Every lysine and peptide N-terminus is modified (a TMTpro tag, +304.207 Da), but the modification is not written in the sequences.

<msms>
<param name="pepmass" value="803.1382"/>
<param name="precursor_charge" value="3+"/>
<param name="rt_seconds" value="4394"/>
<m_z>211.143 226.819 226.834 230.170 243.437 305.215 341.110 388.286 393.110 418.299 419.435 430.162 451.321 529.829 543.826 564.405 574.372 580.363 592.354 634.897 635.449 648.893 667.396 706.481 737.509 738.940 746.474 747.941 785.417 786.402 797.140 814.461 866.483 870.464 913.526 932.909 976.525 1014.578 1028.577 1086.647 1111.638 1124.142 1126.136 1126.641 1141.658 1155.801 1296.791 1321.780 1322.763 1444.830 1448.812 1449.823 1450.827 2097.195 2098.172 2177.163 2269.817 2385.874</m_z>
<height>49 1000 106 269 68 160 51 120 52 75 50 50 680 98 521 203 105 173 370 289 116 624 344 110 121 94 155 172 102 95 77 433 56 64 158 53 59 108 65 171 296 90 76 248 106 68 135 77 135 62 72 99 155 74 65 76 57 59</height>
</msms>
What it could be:
  KYGEPLPTVFSEK, probability 0.99
Modifications: only the fixed ones | Calculated monoisotopic mass: 2406.3980 Da | Mass error: -2.2 ppm | Intensity explained: 51% | Cleavages seen: 11 of 12 | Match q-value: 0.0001 | Order not shown by the fragments: Y2-G3
Marked peaks:
- 451.321: y1
- 580.363: y2
- 667.396: y3
- 814.461: y4
- 913.526: y5
- 1014.578: y6
- 1111.638: y7
- 1321.780: y9
- 1450.827: y10
- 737.509: b1
- 1086.647: b4
- 543.826: b4²⁺
- 592.354: b5²⁺
- 1296.791: b6
- 648.893: b6²⁺
- 747.941: b8²⁺
- 738.940: b8-H2O²⁺
- 797.140: precursor-H2O³⁺
- 211.143: int. PL
- 305.215: tag ion

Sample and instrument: Digest: trypsin. Source instrument: Orbitrap Fusion Lumos.